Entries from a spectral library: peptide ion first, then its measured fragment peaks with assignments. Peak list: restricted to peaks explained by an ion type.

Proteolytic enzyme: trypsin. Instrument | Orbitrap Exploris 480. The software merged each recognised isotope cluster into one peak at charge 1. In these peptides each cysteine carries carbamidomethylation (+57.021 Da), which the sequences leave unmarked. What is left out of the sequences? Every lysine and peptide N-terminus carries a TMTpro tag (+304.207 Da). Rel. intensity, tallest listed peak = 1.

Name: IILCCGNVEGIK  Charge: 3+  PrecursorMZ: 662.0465
305.214:0.19 "intact tag"
332.101:0.13 "internal CGN"
390.303:0.13 "a1"
418.298:0.54 "b1"
451.318:0.96 "y1"
492.132:0.11 "internal CCGN"
531.381:0.94 "b2"
564.403:0.13 "y2"
621.424:0.70 "y3"
644.465:1.00 "b3"
732.455:0.08 "y4-H2O"
750.466:0.49 "y4"
804.496:0.50 "b4"
849.532:0.05 "y5"
936.532:0.05 "a5"
964.518:0.05 "b5"
1107.592:0.07 "a7"
1135.592:0.11 "b7"
Reliability: 99%

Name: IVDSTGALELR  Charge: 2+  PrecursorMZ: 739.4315
158.092:0.05 "y1-NH3"
175.119:0.14 "y1"
271.176:0.05 "y2-NH3"
288.202:0.20 "y2"
305.213:0.05 "intact tag"
390.303:0.09 "a1"
418.297:0.11 "b1"
632.393:0.05 "b3"
846.466:0.42 "y8"
948.532:0.05 "b7"
961.490:0.07 "y9"
1060.562:0.08 "y10"
1477.850:1.00 "precursor"
Reliability: 99%

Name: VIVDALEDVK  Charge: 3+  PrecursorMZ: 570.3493
157.133:0.06 "internal AL-CO"
185.128:0.03 "internal AL"
187.107:0.03 "internal VD-CO"
215.102:0.10 "internal VD"
215.138:0.03 "internal LE-CO"
227.065:0.02 "internal ED-H2O"
243.134:0.04 "internal LE"
245.076:0.03 "internal ED"
286.138:0.02 "internal VDA"
305.214:0.08 "intact tag"
328.186:0.06 "internal IVD"
358.160:0.06 "internal LED"
376.286:0.04 "a1"
404.282:0.33 "b1"
429.196:0.01 "internal DALE"
451.319:0.84 "y1"
517.365:0.45 "b2"
550.387:0.27 "y2"
588.440:0.01 "a3"
616.433:0.20 "b3"
665.413:0.31 "y3"
731.460:1.00 "b4"
774.500:0.04 "a5"
776.444:0.03 "y4-H2O"
794.455:0.19 "y4"
802.497:0.85 "b5"
907.540:0.01 "y5"
915.581:0.07 "b6"
1159.650:0.05 "b8"
Reliability: 99%

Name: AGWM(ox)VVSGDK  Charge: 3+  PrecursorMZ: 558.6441
159.091:0.06 "imm. W"
305.213:0.12 "intact tag"
348.256:0.09 "a1"
376.251:0.07 "b1"
433.272:0.12 "b2"
451.320:0.25 "y1"
566.346:0.05 "y2"
619.351:0.70 "b3"
623.368:0.30 "y3"
702.388:0.15 "b4-CH4SO"
710.399:0.55 "y4"
766.386:1.00 "b4"
801.455:0.04 "b5-CH4SO"
809.466:0.09 "y5"
865.451:0.08 "b5"
Reliability: 99%

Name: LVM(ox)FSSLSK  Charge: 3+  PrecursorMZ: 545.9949
120.080:0.80 "imm. F"
305.214:0.15 "intact tag"
317.707:0.07 "y3-NH3^2"
390.304:0.10 "a1"
418.298:0.61 "b1"
451.319:0.62 "y1"
489.368:0.03 "a2"
517.366:1.00 "b2"
538.351:0.80 "y2"
600.404:0.10 "b3-CH4SO"
651.434:0.08 "y3"
664.402:0.96 "b3"
738.468:0.14 "y4"
783.473:0.03 "a4"
811.468:0.06 "b4"
967.518:0.03 "b6-H2O"
Reliability: 99%

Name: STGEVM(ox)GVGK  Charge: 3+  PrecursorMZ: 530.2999
177.068:0.04 "internal M(ox)G-CO"
187.070:0.06 "internal GE"
205.064:0.09 "internal M(ox)G"
305.214:0.11 "intact tag"
451.319:0.18 "y1"
475.283:0.03 "b2-H2O"
493.292:0.09 "b2"
508.340:1.00 "y2"
550.314:0.18 "b3"
607.408:0.06 "y3"
651.362:0.06 "a4"
664.430:0.26 "y4"
679.356:0.95 "b4"
778.425:0.28 "b5"
861.459:0.02 "b6-CH4SO"
Reliability: 99%